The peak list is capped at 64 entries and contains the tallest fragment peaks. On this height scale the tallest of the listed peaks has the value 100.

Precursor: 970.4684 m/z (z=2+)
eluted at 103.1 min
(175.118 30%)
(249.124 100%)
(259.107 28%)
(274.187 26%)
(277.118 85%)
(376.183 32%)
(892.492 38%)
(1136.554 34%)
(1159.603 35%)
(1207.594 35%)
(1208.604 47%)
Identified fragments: 175.118 -> y1 | 249.124 -> a2 | 259.107 -> b2-H2O | 274.187 -> y2 | 277.118 -> b2 | 376.183 -> b3 | 892.492 -> y8 | 1136.554 -> y10 | 1207.594 -> y11 | 1208.604 -> y11 isotope
Assignment: EFVEDLAEDGVIYGEVR - probable, 90%
PTMs: none
Elemental formula: C86H130N20O31
Calculated monoisotopic mass: 1938.9211 Da
Explained intensity: 93%
Precursor neutral mass: 1938.922 Da

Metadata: Organism(s): Microbacterium sp. LEw-1055. Sample details: strain: Viu22. The digesting enzyme was trypsin. Instrument | Q Exactive HF.